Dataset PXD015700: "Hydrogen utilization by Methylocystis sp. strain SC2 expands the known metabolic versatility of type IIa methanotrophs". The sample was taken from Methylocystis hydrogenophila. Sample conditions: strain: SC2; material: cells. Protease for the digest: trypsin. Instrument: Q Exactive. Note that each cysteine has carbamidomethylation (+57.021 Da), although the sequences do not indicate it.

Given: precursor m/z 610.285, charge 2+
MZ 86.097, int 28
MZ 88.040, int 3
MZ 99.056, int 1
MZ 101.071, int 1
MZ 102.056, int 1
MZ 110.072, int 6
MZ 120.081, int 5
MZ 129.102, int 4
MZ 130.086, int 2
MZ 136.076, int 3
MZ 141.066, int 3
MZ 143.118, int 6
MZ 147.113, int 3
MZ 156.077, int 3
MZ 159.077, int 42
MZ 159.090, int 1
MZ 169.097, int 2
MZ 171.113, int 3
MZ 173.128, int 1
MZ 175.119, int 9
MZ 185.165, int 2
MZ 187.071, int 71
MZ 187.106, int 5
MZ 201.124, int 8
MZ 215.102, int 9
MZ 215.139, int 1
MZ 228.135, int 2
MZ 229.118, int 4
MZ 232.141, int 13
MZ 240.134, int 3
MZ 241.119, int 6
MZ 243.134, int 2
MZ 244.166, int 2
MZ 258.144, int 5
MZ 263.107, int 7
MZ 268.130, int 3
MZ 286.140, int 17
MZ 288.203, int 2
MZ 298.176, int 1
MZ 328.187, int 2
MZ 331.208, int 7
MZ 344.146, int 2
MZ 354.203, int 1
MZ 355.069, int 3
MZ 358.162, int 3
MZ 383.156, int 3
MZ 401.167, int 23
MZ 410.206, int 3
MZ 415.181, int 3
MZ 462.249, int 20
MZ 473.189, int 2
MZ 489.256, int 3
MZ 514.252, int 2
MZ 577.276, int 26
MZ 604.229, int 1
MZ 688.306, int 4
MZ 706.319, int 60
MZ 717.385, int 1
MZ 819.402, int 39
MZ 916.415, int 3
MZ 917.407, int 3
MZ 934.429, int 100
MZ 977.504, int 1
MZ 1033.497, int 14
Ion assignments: y_1 +R = 175.12, y_2 +G = 232.14, y_3 +V = 331.21, y_4 +M = 462.25, y_5 +D = 577.28, y_6 +E = 706.32, y_7 +I = 819.40, y_7²⁺ = 410.21, y_8 +D = 934.43, y_9 +V = 1033.50, b_2 +DA = 187.07, b_3 +V = 286.14, b_4 +D = 401.17, b_5 +I = 514.25, y_6-H2O = 688.31, y_8-H2O = 916.42, y_8-NH3 = 917.41, b_3-H2O = 268.13, b_4-H2O = 383.16, a_1 = 88.04, a_2 = 159.08, a_3 = 258.14, AV-CO internal = 143.12, AV internal = 171.11, VD-CO internal = 187.11, DI-CO internal = 201.12, VD internal = 215.10, IE-CO internal = 215.14, DI internal = 229.12, IE internal = 243.13, VDI internal = 328.19, DIE internal = 358.16, DIED internal = 473.19, immonium L/I = 86.10, immonium E = 102.06
Likeliest peptide: DAVDIEDMVGR
Confidence: 0.99
Explained intensity: 87%
Stretches of unproven order: D1-A2